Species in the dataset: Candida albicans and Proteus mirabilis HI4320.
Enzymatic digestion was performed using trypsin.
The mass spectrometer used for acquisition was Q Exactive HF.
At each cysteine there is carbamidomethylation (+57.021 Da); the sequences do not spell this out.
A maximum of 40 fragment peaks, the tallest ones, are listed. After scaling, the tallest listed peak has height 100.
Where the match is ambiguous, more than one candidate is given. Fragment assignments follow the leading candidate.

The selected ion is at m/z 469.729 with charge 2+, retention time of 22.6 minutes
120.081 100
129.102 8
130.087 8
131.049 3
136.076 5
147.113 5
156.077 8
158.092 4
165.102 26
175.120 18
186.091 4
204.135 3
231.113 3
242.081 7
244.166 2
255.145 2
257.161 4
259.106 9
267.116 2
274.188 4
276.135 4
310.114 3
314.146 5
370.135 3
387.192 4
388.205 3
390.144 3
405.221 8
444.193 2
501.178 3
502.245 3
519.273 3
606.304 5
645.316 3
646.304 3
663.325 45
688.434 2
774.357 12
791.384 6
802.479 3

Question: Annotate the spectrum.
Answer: y1 +R = 175.12, y2 +V = 274.19, y4 +NM = 519.27, y5 +S = 606.30, y6 +G = 663.33, y7 +Q = 791.38, b2 +FQ = 276.14, y1-NH3 = 158.09, y2-NH3 = 257.16, y3-NH3 = 388.21, y4-NH3 = 502.25, y6-H2O = 645.32, y6-NH3 = 646.30, y7-NH3 = 774.36, y7-H2O^2 = 387.19, b2-NH3 = 259.11, GSNM internal = 390.14, immonium F = 120.08

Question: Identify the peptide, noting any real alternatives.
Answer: FQGSNMVR - 99%

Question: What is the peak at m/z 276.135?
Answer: m/z 276.135 corresponds to b2, i.e. the first 2 residues (FQ), charge 1+.

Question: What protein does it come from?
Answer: Elongation factor 4 (lepA, B4F049, Proteus mirabilis), residues 475 to 482.